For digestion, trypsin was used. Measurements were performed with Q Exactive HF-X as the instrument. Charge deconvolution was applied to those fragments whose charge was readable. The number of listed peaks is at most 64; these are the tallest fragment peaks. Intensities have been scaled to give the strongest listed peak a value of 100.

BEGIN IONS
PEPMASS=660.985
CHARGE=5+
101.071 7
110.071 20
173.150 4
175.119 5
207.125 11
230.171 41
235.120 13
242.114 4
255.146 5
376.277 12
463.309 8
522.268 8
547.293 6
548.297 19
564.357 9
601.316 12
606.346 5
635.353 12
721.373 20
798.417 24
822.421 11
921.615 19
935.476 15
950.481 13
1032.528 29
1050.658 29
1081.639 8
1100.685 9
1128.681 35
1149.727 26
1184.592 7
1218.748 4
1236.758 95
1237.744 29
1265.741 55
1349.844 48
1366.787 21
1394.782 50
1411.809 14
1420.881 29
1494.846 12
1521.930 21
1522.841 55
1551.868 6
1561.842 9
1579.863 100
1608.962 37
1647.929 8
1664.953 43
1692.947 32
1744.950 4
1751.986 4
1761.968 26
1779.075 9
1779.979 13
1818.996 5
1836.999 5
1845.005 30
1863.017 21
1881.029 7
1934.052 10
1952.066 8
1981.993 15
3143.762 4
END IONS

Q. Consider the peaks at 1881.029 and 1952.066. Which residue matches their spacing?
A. Spacing 71.037 -> alanine (A), residue mass 71.037.

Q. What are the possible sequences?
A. (+229.16)-EGQGLGK(+229.16)HEQGLSTALSVEK(+229.16)TSK(+229.16) - 99%

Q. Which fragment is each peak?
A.
  1579.863 b11
  1236.758 y7
  1522.841 b10
  1265.741 b8
  1394.782 b9
  1349.844 y8
  1664.953 a12
  230.171 intact tag
  1608.962 y11
  1128.681 b7
  1692.947 b12
  1420.881 y9
  1050.658 y5
  1237.744 a8
  1761.968 b13-H2O
  1149.727 y6
  1863.017 b14-H2O
  1521.930 y10
  1366.787 a9
  110.071 immonium H
  921.615 y4
  1779.979 b13
  1494.846 a10
  601.316 b4
  376.277 y1
  1934.052 b15-H2O
  564.357 y3
  1779.075 y13
  1100.685 a7
  1561.842 b11-H2O
  1952.066 b15
  463.309 y2
  1881.029 b14
  101.071 immonium Q
  1551.868 a11
  1218.748 y7-H2O
  1751.986 a13